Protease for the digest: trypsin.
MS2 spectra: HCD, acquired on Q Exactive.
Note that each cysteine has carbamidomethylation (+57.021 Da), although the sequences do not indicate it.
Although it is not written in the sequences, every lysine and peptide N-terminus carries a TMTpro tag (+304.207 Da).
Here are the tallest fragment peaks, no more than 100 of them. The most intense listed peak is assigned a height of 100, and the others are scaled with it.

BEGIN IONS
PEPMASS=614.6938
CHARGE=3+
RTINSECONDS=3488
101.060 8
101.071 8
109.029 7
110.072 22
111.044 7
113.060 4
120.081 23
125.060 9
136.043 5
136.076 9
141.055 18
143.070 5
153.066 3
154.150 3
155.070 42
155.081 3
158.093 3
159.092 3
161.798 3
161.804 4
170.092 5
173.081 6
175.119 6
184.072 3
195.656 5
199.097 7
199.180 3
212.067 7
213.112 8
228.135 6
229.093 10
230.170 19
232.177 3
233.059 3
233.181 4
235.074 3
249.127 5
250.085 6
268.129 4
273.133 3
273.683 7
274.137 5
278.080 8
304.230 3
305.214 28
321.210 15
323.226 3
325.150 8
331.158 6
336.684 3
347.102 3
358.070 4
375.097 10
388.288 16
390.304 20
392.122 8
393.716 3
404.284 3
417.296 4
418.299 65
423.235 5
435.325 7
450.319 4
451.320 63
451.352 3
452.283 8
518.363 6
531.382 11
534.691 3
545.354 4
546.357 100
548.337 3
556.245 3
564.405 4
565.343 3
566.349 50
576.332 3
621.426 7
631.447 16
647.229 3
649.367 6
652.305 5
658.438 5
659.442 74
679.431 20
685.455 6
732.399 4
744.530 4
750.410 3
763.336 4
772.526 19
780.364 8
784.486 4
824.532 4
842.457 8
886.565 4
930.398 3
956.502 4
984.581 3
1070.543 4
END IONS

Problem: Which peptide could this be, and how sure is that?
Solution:
1. IQLINNM[Dioxidation]LDK (prob. 0.90)

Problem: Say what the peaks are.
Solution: 101.071 is imm(Q), 228.135 is int(IN), 229.093 is int(NN), 250.085 is int(NM[Dioxidation]-CO), 278.080 is int(NM[Dioxidation]), 305.214 is cleaved tag, 390.304 is a1, 392.122 is int(NNM[Dioxidation]), 418.299 is b1, 451.320 is y1, 518.363 is a2, 546.357 is b2, 548.337 is y2-H2O, 566.349 is y2, 631.447 is a3, 659.442 is b3, 679.431 is y3, 744.530 is a4, 772.526 is b4, 842.457 is y4, 886.565 is b5, 956.502 is y5, 1070.543 is y6

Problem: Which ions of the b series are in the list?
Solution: b1, b2, b3, b4 and b5.

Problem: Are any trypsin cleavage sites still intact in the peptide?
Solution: No missed sites.